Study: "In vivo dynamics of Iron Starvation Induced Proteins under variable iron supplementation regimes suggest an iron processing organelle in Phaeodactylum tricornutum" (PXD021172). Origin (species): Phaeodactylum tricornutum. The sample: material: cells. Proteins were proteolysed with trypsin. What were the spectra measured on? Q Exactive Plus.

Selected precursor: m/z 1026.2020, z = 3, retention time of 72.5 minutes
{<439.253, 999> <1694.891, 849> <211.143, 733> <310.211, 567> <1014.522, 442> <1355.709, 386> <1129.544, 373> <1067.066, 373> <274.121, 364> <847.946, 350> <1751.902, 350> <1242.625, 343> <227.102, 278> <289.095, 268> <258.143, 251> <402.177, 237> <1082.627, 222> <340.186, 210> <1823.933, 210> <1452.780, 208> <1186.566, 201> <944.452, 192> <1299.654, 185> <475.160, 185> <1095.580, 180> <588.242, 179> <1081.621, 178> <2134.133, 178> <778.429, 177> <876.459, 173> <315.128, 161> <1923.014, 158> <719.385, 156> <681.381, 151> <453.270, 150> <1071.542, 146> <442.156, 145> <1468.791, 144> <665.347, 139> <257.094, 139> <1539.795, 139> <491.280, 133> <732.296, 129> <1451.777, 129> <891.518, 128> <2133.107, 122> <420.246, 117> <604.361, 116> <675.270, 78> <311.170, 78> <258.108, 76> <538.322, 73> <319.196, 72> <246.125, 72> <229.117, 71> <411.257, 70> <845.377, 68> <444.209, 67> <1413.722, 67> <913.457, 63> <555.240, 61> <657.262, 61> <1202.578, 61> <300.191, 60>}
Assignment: IC(+57.02)QE(+57.02)SGLVPIVEPEILIDGTHDLATTAK [90%]
Modifications: carbamidomethylation on C2 and carbamidomethylation on E4; Theoretical neutral mass: 3075.5798 Da; Mass error: +1.4 ppm; Bonds covered: 20 of 27; Protein: Fructose-bisphosphate aldolase (PTTT1_LOCUS32961, A0A8J9TRB0); Taxon: Phaeodactylum tricornutum; Order not shown by the fragments: I1-C2, P9-I10, P13-E14, G19-H21, T26-K28
Annotated peaks: 439.253 (internal PIVE); 1694.891 (y16); 211.143 (internal PI); 310.211 (internal LVP); 1014.522 (y10); 1355.709 (y13); 1129.544 (y11); 1067.066 (y20(2+)); 274.121 (b2); 847.946 (y16(2+)); 1242.625 (y12); 227.102 (internal EP); 289.095 (internal C(+57.02)Q); 258.143 (internal SGL); 402.177 (b3); 340.186 (internal PEI); 1823.933 (y17); 1452.780 (y14-NH3 iso1); 944.452 (b8); 475.160 (internal C(+57.02)QE(+57.02)); 588.242 (b4); 315.128 (internal QE(+57.02)); 1923.014 (y18); 719.385 (y7); 681.381 (internal PEILID); 453.270 (internal PEIL); 1468.791 (y14); 665.347 (internal PIVEPE); 491.280 (y5); 732.296 (b6); 1451.777 (y14-NH3); 2133.107 (y20); 420.246 (y4); 604.361 (y6); 675.270 (b5); 319.196 (y3); 246.125 (a2); 229.117 (internal VE); 845.377 (b7); 444.209 (internal E(+57.02)SGL); 657.262 (b5-H2O)